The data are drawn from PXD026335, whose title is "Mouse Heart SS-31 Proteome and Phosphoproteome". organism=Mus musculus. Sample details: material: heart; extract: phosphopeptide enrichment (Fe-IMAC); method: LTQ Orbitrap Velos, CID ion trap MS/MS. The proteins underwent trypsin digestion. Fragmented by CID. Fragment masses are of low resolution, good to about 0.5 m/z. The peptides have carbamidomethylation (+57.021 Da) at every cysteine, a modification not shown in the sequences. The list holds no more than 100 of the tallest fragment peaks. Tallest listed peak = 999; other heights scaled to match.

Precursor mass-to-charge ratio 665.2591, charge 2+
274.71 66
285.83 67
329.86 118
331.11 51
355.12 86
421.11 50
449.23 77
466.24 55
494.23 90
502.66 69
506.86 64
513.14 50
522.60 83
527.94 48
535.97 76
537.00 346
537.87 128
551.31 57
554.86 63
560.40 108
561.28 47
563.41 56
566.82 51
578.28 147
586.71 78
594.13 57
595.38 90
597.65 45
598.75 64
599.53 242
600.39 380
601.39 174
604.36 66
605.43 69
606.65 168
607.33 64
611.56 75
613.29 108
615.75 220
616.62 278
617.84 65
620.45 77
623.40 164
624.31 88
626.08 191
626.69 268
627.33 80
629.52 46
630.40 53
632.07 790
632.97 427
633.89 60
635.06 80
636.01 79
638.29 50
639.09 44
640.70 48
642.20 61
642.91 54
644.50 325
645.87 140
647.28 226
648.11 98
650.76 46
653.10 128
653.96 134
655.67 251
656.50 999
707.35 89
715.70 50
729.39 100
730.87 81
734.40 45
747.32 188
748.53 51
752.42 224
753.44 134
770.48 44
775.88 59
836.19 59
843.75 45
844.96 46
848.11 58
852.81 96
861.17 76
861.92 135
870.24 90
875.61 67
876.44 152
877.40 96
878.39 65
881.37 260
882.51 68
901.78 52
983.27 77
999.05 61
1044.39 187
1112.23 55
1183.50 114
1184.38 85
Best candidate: (+27.99)-EQYEEEM(+15.99)EAK
Conf.: probable
Other candidates: none close
PTMs: formylation on the N-terminus and oxidation on M7
Chemical formula: C54H80N12O25S
Mass error: -3.1 ppm
Cleavages seen: 6 of 9
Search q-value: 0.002
Protein match: Myosin-6 (Myh6, Q02566)
Location: 1347-1356
Organism: Mus musculus
Order not fixed by the main ion series: E1-Q2, M7-A9
Peak assignments:
| m/z | ion |
|---|---|
| 449.23 | b3 |
| 494.23 | y4 |
| 578.28 | b4 |
| 623.40 | y5 |
| 624.31 | y5 isotope |
| 656.50 | precursor-H2O^2 |
| 707.35 | b5 |
| 734.40 | y6-H2O |
| 752.42 | y6 |
| 753.44 | y6 isotope |
| 881.37 | y7 |
| 882.51 | y7 isotope |
| 1044.39 | y8 |
| 1183.50 | b9 |
| 1184.38 | b9 isotope |